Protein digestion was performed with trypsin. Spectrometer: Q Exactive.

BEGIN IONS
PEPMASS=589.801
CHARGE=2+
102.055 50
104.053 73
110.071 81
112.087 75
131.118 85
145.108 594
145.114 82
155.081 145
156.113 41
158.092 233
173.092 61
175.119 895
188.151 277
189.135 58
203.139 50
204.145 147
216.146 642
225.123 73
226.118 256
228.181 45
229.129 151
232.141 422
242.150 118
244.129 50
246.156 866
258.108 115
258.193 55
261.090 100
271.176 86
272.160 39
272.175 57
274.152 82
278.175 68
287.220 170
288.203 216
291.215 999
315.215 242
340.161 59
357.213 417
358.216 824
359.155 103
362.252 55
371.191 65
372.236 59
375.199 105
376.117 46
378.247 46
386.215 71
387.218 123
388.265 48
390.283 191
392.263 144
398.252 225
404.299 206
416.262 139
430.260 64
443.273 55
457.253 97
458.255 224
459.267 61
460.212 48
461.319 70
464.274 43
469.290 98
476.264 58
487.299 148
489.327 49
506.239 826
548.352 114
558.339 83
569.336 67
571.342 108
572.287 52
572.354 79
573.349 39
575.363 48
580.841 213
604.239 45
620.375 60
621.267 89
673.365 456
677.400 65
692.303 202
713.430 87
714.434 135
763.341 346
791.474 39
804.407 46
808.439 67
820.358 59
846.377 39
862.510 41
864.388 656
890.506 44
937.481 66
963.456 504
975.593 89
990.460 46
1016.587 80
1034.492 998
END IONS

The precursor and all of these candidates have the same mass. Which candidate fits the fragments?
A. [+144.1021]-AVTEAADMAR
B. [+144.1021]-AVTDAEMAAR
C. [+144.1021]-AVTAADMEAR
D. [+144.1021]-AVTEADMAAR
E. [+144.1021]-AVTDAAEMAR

Choice C, [+144.1021]-AVTAADMEAR. Count the b and y ions that match: 8 for A, 8 for B, 16 for C, 8 for D and 10 for E.

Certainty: 0.99
Fragment matches: y1 at 175.119, y2 at 246.156, y4 at 506.239, y8 at 864.388, b1 at 216.146, cleaved tag at 145.108, y9 at 963.456, b6 at 673.365, y7 at 763.341, a1 at 188.151, TAA-H2O internal at 226.118, b2 at 315.215, y1-NH3 at 158.092, b3-H2O at 398.252, y6 at 692.303, a2 at 287.220, y2-NH3 at 229.129, b4 at 487.299, TA-H2O internal at 155.081, b3 at 416.262, AAD internal at 258.108, y3 at 375.199, TAAD internal at 359.155, ME internal at 261.090, b4-H2O at 469.290, y5 at 621.267, b5 at 558.339, imm R-NH3 at 112.087, imm M at 104.053, TA internal at 173.092, TAA internal at 244.129, imm E at 102.055, a3 at 388.265, b7 at 804.407, DME internal at 376.117, y5-NH3 at 604.239, VTA internal at 272.160, y8-H2O at 846.377